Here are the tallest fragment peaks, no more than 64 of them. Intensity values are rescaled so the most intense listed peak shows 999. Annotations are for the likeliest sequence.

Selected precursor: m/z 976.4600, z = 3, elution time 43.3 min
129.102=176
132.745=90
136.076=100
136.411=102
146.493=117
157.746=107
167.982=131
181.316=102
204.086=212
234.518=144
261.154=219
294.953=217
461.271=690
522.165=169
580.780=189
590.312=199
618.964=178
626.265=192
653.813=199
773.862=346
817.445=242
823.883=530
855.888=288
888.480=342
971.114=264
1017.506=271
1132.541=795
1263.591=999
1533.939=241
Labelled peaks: 129.102 (y1-18), 136.076 (imm. Y), 261.154 (y2), 461.271 (y4), 580.780 (b10-17(2+)), 590.312 (y5), 653.813 (b11(2+)), 817.445 (y7), 823.883 (b15-18(2+)), 888.480 (y8), 1017.506 (y9), 1132.541 (y10), 1263.591 (y11)
Rank 1: KYQEKDINASEN[Deamidated]GSVMDEANLESLNK 0.45; or KYQEKDINASENGSVMDEANLESLNK picked at isotope +1 0.40
Taxon: Homo sapiens; Measured neutral mass: 2926.358 Da

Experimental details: This sample is of Homo sapiens origin. Enzymatic digestion was performed using trypsin. Fragmentation method: HCD.